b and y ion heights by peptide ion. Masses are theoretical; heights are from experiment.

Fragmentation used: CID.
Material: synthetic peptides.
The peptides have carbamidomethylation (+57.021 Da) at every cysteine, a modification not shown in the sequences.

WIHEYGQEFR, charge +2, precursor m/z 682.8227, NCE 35
300.171 = 10 "b2"
318.659 = 3 "y5++"
322.187 = 71 "y2"
365.171 = 1 "b5++"
393.682 = 7 "b6++"
400.190 = 2 "y6++"
437.230 = 116 "b3"
451.230 = 19 "y3"
457.711 = 6 "b7++"
522.233 = 3 "b8++"
533.241 = 1000 "y8++"
566.272 = 97 "b4"
579.289 = 27 "y4"
589.783 = 63 "y9++"
595.767 = 4 "b9++"
636.310 = 137 "y5"
729.336 = 64 "b5"
786.357 = 27 "b6"
799.373 = 283 "y6"
914.416 = 25 "b7"
928.416 = 248 "y7"
1043.458 = 64 "b8"
1065.475 = 184 "y8"
1178.559 = 4 "y9"
1190.526 = 16 "b9"

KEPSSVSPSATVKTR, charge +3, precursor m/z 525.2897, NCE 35
175.119 = 20 "y1"
178.102 = 1 "b3++"
202.634 = 4 "y3++"
252.169 = 13 "y4++"
258.145 = 117 "b2"
265.134 = 1 "b5++"
276.167 = 55 "y2"
302.692 = 50 "y5++"
338.211 = 46 "y6++"
355.198 = 15 "b3"
358.185 = 38 "b7++"
381.727 = 19 "y7++"
404.262 = 173 "y3"
430.253 = 589 "y8++"
442.230 = 19 "b4"
450.227 = 13 "b9++"
473.769 = 570 "y9++"
485.746 = 13 "b10++"
503.330 = 134 "y4"
529.262 = 11 "b5"
536.269 = 22 "b11++"
566.820 = 140 "y11++"
585.804 = 10 "b12++"
604.378 = 161 "y5"
610.336 = 142 "y12++"
628.330 = 108 "b6"
649.851 = 279 "b13++"
675.415 = 81 "y6"
700.375 = 23 "b14++"
715.362 = 244 "b7"
723.383 = 1000 "y14++"
762.447 = 76 "y7"
812.415 = 1 "b8"
859.500 = 294 "y8"
899.447 = 21 "b9"
946.532 = 188 "y9"
970.484 = 22 "b10"
1045.600 = 21 "y10"
1071.532 = 14 "b11"
1132.632 = 16 "y11"
1170.600 = 12 "b12"
1219.664 = 6 "y12"

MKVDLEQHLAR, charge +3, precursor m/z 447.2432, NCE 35
175.119 = 6 "y1"
237.623 = 1 "b4++"
246.156 = 28 "y2"
248.653 = 22 "y4++"
260.143 = 61 "b2"
294.165 = 4 "b5++"
312.682 = 17 "y5++"
358.686 = 4 "b6++"
359.211 = 74 "b3"
359.240 = 74 "y3"
377.204 = 7 "y6++"
422.715 = 10 "b7++"
433.746 = 155 "y7++"
474.238 = 35 "b4"
491.245 = 194 "b8++"
491.259 = 194 "y8++"
496.299 = 53 "y4"
540.793 = 1000 "y9++"
547.787 = 11 "b9++"
583.305 = 3 "b10++"
587.322 = 9 "b5"
604.841 = 239 "y10++"
624.358 = 23 "y5"
716.365 = 33 "b6"
753.400 = 11 "y6"
844.423 = 6 "b7"
866.484 = 6 "y7"
981.482 = 5 "b8"
981.511 = 5 "y8"
1080.580 = 1 "y9"

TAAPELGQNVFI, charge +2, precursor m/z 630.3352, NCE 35
244.129 = 139 "b3"
279.170 = 345 "y2"
341.182 = 4 "b4"
378.239 = 21 "y3"
470.225 = 217 "b5"
492.282 = 156 "y4"
583.309 = 306 "b6"
640.330 = 19 "b7"
677.362 = 269 "y6"
768.389 = 222 "b8"
790.446 = 304 "y7"
882.432 = 56 "b9"
919.488 = 6 "y8"
981.500 = 1000 "b10"
1016.541 = 643 "y9"
1087.578 = 4 "y10"
1128.568 = 146 "b11"
1158.615 = 1 "y11"

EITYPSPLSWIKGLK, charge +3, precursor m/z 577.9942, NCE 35
243.134 = 4 "b2"
260.197 = 1 "y2"
317.218 = 1 "y3"
344.182 = 1 "b3"
372.742 = 1 "y6++"
416.258 = 1 "y7++"
445.313 = 4 "y4"
507.245 = 1 "b4"
521.326 = 6 "y9++"
558.397 = 1 "y5"
564.842 = 7 "y10++"
604.298 = 6 "b5"
613.369 = 1000 "y11++"
694.900 = 44 "y12++"
708.382 = 1 "b12++"
736.893 = 2 "b13++"
744.477 = 1 "y6"
745.424 = 89 "y13++"
788.383 = 1 "b7"
793.435 = 1 "b14++"
831.509 = 1 "y7"
901.467 = 1 "b8"
944.593 = 1 "y8"
988.499 = 1 "b9"
1041.646 = 1 "y9"

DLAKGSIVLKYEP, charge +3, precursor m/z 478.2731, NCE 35
214.629 = 2 "b4++"
229.118 = 61 "b2"
243.140 = 12 "b5++"
245.113 = 62 "y2"
286.656 = 5 "b6++"
300.155 = 15 "b3"
325.181 = 78 "y5++"
343.198 = 27 "b7++"
374.716 = 156 "y6++"
392.732 = 220 "b8++"
408.177 = 15 "y3"
428.250 = 25 "b4"
431.258 = 15 "y7++"
449.274 = 84 "b9++"
474.774 = 1 "y8++"
485.272 = 7 "b5"
503.284 = 63 "y9++"
513.321 = 14 "b10++"
536.271 = 134 "y4"
567.332 = 21 "y10++"
572.304 = 37 "b6"
594.853 = 126 "b11++"
602.850 = 238 "y11++"
649.356 = 421 "y5"
659.374 = 1000 "b12++"
659.392 = 1000 "y12++"
685.388 = 372 "b7"
748.424 = 72 "y6"
784.456 = 106 "b8"
861.508 = 1 "y7"
897.540 = 34 "b9"
948.540 = 1 "y8"
1005.562 = 1 "y9"
1025.635 = 1 "b10"
1204.694 = 1 "y11"

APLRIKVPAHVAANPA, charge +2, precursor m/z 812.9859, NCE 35
282.181 = 28 "b3"
301.151 = 25 "y3"
372.188 = 46 "y4"
424.225 = 15 "y9++"
438.282 = 43 "b4"
438.295 = 43 "b8++"
443.225 = 11 "y5"
542.293 = 39 "y6"
542.343 = 39 "b10++"
551.366 = 17 "b5"
591.877 = 158 "b11++"
594.348 = 27 "y12++"
627.396 = 106 "b12++"
662.914 = 250 "b13++"
672.399 = 24 "y13++"
679.352 = 96 "y7"
679.461 = 96 "b6"
719.936 = 1000 "b14++"
728.941 = 29 "y14++"
750.389 = 89 "y8"
768.462 = 519 "b15++"
777.467 = 420 "y15++"
778.530 = 387 "b7"
847.442 = 178 "y9"
875.583 = 26 "b8"
946.510 = 73 "y10"
946.620 = 73 "b9"
1074.605 = 12 "y11"
1083.679 = 51 "b10"
1182.747 = 70 "b11"
1187.690 = 13 "y12"
1253.784 = 31 "b12"
1324.821 = 48 "b13"
1343.791 = 7 "y13"
1438.864 = 31 "b14"

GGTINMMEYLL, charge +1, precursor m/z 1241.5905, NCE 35
408.249 = 11 "y3"
443.225 = 10 "b5"
537.292 = 24 "y4"
574.265 = 42 "b6"
668.332 = 49 "y5"
705.306 = 38 "b7"
799.373 = 126 "y6"
834.348 = 62 "b8"
913.416 = 26 "y7"
997.412 = 403 "b9"
1026.500 = 14 "y8"
1110.496 = 1000 "b10"
1127.547 = 7 "y9"
1184.569 = 12 "y10"

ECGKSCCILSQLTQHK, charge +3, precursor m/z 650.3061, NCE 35
238.102 = 15 "b4++"
257.143 = 94 "y4++"
284.172 = 33 "y2"
290.081 = 149 "b2"
347.102 = 52 "b3"
361.633 = 123 "b6++"
377.714 = 93 "y6++"
412.230 = 182 "y3"
421.230 = 345 "y7++"
475.197 = 249 "b4"
477.772 = 298 "y8++"
498.191 = 203 "b8++"
513.278 = 627 "y4"
562.229 = 45 "b5"
598.249 = 95 "b10++"
614.329 = 886 "y10++"
626.362 = 423 "y5"
662.278 = 96 "b11++"
694.345 = 203 "y11++"
718.820 = 22 "b12++"
722.260 = 87 "b6"
737.861 = 525 "y12++"
754.421 = 305 "y6"
769.344 = 92 "b13++"
830.419 = 525 "y14++"
833.373 = 92 "b14++"
841.453 = 1000 "y7"
901.903 = 567 "b15++"
910.434 = 172 "y15++"
954.537 = 372 "y8"
995.374 = 128 "b8"
1067.621 = 72 "y9"
1108.458 = 69 "b9"

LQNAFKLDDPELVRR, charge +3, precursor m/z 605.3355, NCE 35
175.119 = 10 "y1"
242.150 = 23 "b2"
272.190 = 49 "y4++"
331.220 = 4 "y2"
336.711 = 10 "y5++"
356.193 = 8 "b3"
385.238 = 1000 "y6++"
408.242 = 2 "b7++"
427.230 = 12 "b4"
430.288 = 10 "y3"
442.751 = 126 "y7++"
500.265 = 35 "y8++"
523.269 = 12 "b9++"
543.373 = 37 "y4"
556.807 = 58 "y9++"
571.796 = 14 "b10++"
574.298 = 21 "b5"
620.854 = 28 "y10++"
636.317 = 6 "b11++"
672.415 = 14 "y5"
694.388 = 120 "y11++"
702.393 = 9 "b6"
729.907 = 43 "y12++"
742.393 = 4 "b13++"
769.468 = 100 "y6"
786.928 = 398 "y13++"
815.477 = 10 "b7"
820.444 = 37 "b14++"
850.958 = 13 "y14++"
884.495 = 15 "y7"
930.504 = 48 "b8"
999.522 = 2 "y8"
1045.531 = 225 "b9"
1112.606 = 2 "y9"
1142.584 = 1 "b10"
1240.701 = 1 "y10"
1271.627 = 2 "b11"
1483.779 = 1 "b13"

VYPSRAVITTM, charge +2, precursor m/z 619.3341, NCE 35
251.106 = 75 "y2"
263.139 = 85 "b2"
352.154 = 118 "y3"
360.192 = 4 "b3"
387.219 = 3 "b7++"
396.226 = 7 "y7++"
447.224 = 32 "b4"
465.238 = 125 "y4"
488.268 = 1000 "y9++"
494.285 = 21 "b9++"
544.809 = 112 "b10++"
564.306 = 29 "y5"
569.800 = 33 "y10++"
603.325 = 41 "b5"
635.343 = 11 "y6"
674.362 = 25 "b6"
773.430 = 249 "b7"
791.444 = 6 "y7"
878.476 = 10 "y8"
886.515 = 353 "b8"
975.529 = 275 "y9"
987.562 = 115 "b9"
1088.610 = 21 "b10"
1138.593 = 2 "y10"